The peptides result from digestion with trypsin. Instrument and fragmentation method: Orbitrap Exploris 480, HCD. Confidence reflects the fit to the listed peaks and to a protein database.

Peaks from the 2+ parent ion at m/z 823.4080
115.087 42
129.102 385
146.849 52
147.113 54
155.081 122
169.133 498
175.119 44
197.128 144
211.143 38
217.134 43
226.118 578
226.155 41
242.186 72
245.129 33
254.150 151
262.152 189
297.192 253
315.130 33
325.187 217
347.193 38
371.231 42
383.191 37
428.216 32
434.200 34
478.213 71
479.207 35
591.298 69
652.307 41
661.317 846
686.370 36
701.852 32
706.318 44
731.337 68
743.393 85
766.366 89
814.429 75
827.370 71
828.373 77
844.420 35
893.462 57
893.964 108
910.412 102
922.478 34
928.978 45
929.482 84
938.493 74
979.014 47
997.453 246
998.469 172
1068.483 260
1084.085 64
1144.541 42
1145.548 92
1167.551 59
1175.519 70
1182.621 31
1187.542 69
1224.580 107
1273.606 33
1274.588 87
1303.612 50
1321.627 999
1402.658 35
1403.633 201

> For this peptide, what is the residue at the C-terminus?
Lysine [K].

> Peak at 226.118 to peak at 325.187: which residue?
The distance between the peaks is 99.069, which fits the residue mass of valine (V), 99.068.

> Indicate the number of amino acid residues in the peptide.
The peptide is 17 residues long.

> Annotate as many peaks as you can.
[(147.113, "y1"), (478.213, "y4"), (591.298, "y5"), (706.318, "y6"), (910.412, "y8"), (997.453, "y9"), (1068.483, "y10"), (1167.551, "y11"), (1224.580, "y12"), (1321.627, "y13"), (661.317, "y13(2+)"), (226.118, "b3"), (325.187, "b4"), (129.102, "y1-H2O"), (1303.612, "y13-H2O"), (652.307, "y13-H2O(2+)"), (701.852, "y14-H2O(2+)"), (922.478, "b11-H2O"), (297.192, "a4"), (155.081, "internal PG"), (169.133, "internal PV-CO"), (197.128, "internal PV"), (254.150, "internal VPG")]

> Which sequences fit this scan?
1) GAPVPGVASGFDLSEDK (confident)
Probably co-isolated: GGEALKPGVEPFVDEEAGPEIAEK/3 at m/z 823.41, with b4 315.130, y3 347.193, b5 428.216, y6 686.370, y7 743.393, y8 814.429, b10 938.493, b12 1182.621, y11 1187.542